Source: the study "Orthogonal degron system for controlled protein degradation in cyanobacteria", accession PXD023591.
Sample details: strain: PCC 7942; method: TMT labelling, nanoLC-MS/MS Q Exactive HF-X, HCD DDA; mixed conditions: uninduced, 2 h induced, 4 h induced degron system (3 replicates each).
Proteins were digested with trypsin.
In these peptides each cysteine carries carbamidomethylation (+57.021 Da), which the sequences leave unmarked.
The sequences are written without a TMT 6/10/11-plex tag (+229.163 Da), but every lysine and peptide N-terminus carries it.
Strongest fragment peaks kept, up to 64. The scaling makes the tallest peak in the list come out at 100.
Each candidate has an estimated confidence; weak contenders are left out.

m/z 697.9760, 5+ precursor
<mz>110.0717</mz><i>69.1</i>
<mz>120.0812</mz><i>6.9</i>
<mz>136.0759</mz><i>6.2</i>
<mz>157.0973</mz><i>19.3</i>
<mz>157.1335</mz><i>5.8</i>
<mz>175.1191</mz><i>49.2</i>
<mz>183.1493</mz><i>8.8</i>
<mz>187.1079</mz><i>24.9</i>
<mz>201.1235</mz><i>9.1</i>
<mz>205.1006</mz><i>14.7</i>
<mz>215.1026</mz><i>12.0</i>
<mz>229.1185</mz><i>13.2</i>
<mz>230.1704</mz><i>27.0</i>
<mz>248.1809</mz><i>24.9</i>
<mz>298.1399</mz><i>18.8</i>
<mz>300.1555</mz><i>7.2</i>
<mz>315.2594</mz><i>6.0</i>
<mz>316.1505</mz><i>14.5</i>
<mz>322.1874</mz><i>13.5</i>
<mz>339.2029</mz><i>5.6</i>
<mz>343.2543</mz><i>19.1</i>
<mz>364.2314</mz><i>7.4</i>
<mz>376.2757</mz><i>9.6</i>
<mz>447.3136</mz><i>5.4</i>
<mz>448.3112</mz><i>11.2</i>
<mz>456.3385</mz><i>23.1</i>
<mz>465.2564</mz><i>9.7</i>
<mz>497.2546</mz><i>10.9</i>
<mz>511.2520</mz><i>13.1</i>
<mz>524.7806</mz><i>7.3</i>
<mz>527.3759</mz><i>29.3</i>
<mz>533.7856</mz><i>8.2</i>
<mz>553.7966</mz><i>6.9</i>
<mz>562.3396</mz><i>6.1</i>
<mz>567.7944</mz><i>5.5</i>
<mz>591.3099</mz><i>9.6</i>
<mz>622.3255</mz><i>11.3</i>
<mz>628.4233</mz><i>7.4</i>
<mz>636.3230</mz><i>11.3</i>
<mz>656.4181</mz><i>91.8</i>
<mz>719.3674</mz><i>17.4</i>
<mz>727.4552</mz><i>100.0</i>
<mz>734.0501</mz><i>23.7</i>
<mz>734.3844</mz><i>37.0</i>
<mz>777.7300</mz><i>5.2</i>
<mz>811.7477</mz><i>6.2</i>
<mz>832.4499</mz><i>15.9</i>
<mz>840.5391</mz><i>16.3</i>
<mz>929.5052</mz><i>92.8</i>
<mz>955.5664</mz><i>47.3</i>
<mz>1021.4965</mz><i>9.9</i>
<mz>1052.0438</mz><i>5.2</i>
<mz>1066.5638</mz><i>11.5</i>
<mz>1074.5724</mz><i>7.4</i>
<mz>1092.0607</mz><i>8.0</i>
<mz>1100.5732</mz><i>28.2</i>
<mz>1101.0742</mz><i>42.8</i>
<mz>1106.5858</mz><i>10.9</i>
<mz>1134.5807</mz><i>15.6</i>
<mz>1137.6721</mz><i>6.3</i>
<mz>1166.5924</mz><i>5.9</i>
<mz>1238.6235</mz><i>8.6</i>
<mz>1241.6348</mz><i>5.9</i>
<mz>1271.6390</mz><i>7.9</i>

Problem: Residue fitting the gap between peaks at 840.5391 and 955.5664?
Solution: The separation is 115.0273, consistent with aspartate (D) at residue mass 115.0269.

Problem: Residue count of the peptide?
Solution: Residue count: 29.

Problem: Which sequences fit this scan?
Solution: {"LIAEAIDVTMPGQYRPQGHLHPLQSTIDR": "99%"}

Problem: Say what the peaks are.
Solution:
mz,ion
110.0717,H immonium
136.0759,Y immonium
175.1191,y1
187.1079,int. DV-CO
201.1235,int. VT
215.1026,int. DV
229.1185,int. ID
230.1704,intact tag
298.1399,int. DVT-H2O
300.1555,int. AID
315.2594,a1
316.1505,int. DVT
339.2029,int. PLQ
343.2543,b1
456.3385,b2
465.2564,y8++
524.7806,y9-H2O++
527.3759,b3
533.7856,y9++
591.3099,y5
628.4233,a4
656.4181,b4
719.3674,y6
727.4552,b5
734.0501,y19+++
734.3844,y19+++ M+1
777.7300,y20+++
832.4499,y7
840.5391,b6
929.5052,y8
955.5664,b7
1052.0438,y18++
1066.5638,y9
1092.0607,y19-NH3++
1100.5732,y19++
1101.0742,y19++ M+1
1137.6721,b9-H2O

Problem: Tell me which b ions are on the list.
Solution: b1, b2, b3, b4, b5, b6 and b7.

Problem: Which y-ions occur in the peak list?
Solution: y1, y5, y6, y7, y8, y9, y18, y19 and y20.